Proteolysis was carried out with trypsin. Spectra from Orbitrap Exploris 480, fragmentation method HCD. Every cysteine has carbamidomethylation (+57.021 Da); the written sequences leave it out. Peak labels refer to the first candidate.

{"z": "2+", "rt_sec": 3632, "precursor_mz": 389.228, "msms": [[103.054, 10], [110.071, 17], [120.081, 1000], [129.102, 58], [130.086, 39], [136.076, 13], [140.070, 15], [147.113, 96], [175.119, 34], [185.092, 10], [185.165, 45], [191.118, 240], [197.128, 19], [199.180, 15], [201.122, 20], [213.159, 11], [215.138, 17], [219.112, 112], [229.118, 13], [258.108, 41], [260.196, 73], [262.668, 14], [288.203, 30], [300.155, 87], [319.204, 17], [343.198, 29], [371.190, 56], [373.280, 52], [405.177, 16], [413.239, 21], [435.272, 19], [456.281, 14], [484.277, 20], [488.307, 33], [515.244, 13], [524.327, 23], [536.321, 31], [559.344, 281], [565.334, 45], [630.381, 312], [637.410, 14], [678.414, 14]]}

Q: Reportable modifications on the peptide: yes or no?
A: No modifications to list.

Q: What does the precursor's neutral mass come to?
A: The value is 776.441 Da, the product of (m/z − 1.00728) and 2.

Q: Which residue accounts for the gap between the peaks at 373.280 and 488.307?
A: Here the gap is 115.027, a match for aspartate (D) with its residue mass of 115.027.

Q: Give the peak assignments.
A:
- 147.11: y1 +K
- 260.20: y2 +L
- 373.28: y3 +L
- 488.31: y4 +D
- 559.34: y5 +A
- 630.38: y6 +A
- 219.11: b2 +FA
- 405.18: b4 +AD
- 129.10: y1-H2O
- 130.09: y1-NH3
- 191.12: a2
- 201.12: internal-DL-CO
- 229.12: internal-DL
- 258.11: internal-AAD
- 300.16: internal-ADL
- 371.19: internal-AADL
- 413.24: internal-ADLL
- 120.08: Imm-F

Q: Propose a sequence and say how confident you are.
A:
  FAADLLK [99%]

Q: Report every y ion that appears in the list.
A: y1, y2, y3, y4, y5 and y6.

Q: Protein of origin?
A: Peptidase M16 inactive domain protein (BILFYP9_03459, A0A6N2WHT5, Bacteroides intestinalis), residues 925 to 931; the same sequence is also encoded elsewhere (other genes: 6).